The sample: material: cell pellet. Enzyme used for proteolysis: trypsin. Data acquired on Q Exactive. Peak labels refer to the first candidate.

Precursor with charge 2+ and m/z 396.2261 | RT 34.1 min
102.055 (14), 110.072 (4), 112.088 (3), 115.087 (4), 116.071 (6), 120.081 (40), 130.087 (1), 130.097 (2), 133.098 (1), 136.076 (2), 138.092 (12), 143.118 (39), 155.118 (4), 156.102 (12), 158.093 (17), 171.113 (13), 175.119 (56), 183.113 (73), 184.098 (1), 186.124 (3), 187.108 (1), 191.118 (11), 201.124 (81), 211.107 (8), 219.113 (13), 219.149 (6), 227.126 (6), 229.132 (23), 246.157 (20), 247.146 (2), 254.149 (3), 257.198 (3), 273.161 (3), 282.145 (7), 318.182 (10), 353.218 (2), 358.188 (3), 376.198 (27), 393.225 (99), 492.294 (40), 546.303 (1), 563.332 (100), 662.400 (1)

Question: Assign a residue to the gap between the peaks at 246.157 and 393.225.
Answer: The peaks are 147.068 apart, matching phenylalanine (F) with residue mass 147.068.

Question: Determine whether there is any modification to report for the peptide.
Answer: No, nothing to report.

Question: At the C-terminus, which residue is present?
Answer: Arginine (R).

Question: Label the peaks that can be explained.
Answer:
175.12,y1
246.16,y2
393.23,y3
492.29,y4
563.33,y5
662.40,y6
158.09,y1-NH3
229.13,y2-NH3
376.20,y3-NH3
211.11,b2-H2O
282.15,b3-H2O
102.06,a1
201.12,a2
143.12,VA-CO internal
171.11,VA internal
191.12,FA-CO internal
219.11,FA internal
219.15,VF-CO internal
247.15,VF internal
318.18,AVF internal
112.09,immonium R-NH3
120.08,immonium F

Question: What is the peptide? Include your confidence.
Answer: EVAVFAR [99%]

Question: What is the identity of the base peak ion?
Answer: The signal at m/z 563.332 corresponds to y5, namely the last 5 residues (AVFAR), charge 1+.

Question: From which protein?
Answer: Aminotransferase class I/II-fold pyridoxal phosphate-dependent enzyme (FUT82_05765, A0AAE6IUN4, Treponema phagedenis), residues 171 to 177.